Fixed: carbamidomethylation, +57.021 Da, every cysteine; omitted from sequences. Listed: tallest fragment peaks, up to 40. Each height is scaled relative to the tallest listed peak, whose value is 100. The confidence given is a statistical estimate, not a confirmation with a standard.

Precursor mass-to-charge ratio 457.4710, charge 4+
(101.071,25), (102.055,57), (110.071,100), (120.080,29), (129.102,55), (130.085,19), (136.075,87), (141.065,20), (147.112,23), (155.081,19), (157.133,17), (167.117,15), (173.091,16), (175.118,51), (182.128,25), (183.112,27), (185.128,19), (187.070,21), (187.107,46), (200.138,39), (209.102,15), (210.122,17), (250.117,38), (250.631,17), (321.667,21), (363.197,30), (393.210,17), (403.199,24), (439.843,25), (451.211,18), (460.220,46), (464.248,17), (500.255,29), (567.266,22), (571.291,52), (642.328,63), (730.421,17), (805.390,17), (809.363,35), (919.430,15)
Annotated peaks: 175.118 = y1; 363.197 = y3; 500.255 = y4; 250.631 = y4²⁺; 571.291 = y5; 642.328 = y6; 321.667 = y6²⁺; 805.390 = y7; 403.199 = y7²⁺; 919.430 = y8; 460.220 = y8²⁺; 567.266 = y10²⁺; 393.210 = b3; 464.248 = b4; 809.363 = b7; 451.211 = y8-H2O²⁺; 155.081 = internal TA-H2O; 173.091 = internal TA; 209.102 = internal AH; 102.055 = Imm-E; 110.071 = Imm-H; 136.075 = Imm-Y
Ranking:
- KYTATEDVNYAAHTSR, 99%
Precursor error: -2.5 ppm
Share of listed intensity explained: 62%
Order taken from the database: K1-T3, T5-E6, T14-S15

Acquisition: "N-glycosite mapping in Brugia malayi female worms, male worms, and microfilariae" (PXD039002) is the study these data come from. The sample was sourced from Brugia malayi. The sample: material: whole worms; time: adult male; treatment: PNGase F deglycosylation in 18O water; extract: total tryptic peptides (no enrichment). Proteins were subjected to digestion with trypsin. Spectra from Q Exactive.